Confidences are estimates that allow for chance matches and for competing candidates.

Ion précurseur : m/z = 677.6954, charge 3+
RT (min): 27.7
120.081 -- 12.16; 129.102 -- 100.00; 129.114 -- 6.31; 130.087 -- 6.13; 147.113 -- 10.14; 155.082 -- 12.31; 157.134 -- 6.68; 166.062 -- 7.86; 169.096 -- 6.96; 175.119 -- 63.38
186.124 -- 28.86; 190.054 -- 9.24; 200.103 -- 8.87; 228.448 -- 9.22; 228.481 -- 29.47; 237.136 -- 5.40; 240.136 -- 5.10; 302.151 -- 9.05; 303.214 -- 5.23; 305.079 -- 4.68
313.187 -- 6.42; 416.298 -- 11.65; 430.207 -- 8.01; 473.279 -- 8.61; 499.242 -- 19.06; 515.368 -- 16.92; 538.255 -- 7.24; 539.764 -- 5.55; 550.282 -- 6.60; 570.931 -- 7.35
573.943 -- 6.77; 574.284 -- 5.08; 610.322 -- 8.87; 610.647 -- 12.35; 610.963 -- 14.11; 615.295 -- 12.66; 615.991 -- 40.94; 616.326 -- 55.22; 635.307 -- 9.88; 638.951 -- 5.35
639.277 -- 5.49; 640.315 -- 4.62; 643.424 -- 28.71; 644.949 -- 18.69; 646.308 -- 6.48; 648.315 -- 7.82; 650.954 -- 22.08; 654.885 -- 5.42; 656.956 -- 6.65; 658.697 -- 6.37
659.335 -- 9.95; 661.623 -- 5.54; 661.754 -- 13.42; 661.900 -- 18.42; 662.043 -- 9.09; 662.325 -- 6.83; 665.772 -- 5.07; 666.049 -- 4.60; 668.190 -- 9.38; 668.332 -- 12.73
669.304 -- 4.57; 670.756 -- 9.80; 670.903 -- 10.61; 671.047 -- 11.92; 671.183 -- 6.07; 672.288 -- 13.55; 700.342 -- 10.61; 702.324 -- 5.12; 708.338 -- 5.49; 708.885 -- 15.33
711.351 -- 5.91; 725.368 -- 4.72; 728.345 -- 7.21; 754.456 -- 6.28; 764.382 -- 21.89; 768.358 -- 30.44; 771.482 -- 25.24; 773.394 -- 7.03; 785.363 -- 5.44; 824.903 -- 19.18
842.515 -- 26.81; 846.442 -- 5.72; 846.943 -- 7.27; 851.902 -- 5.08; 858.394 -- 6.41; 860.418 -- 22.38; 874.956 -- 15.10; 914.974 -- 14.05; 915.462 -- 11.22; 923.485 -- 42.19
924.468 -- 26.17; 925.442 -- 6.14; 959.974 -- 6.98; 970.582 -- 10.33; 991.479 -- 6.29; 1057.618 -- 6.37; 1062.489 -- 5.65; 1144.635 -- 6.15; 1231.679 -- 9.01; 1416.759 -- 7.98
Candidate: GKPGFQGQSSSQAQQVIKR
P(correct): 99%
Modifications: none
Monoisotopic mass: 2030.0657 Da
Mass error: -0.7 ppm
Intensity explained: 38%
Bond coverage: 15 of 18
Measured neutral mass: 2030.064 Da
Order taken from the database: G1-K2, F5-Q6, G7-Q8
Annotated peaks: y1 = 175.119; y2 = 303.214; y3 = 416.298; y4 = 515.368; y5 = 643.424; y6 = 771.482; y7 = 842.515; y8 = 970.582; y9 = 1057.618; y10 = 1144.635; y11 = 1231.679; y13 = 1416.759; y13(2+) = 708.885; y15(2+) = 846.442; y16(2+) = 874.956; y17(2+) = 923.485; y17(3+) = 615.991; b2 = 186.124; y6-17 = 754.456; y17-17(2+) = 914.974; b2-17 = 169.096; internal-PGF = 302.151; internal-PGFQ = 430.207; imm(F) = 120.081; imm(R) = 129.114; y17(3+) isotope = 616.326; y15(2+) isotope = 846.943

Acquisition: Derived from Homo sapiens. Sample conditions: strain: HEK-293T; material: nuclear extract; extract: mNeonGreen-Trap immunoprecipitation. Peptides were generated by digestion with trypsin. MS instrument: Orbitrap Exploris 480 | fragmentation: HCD.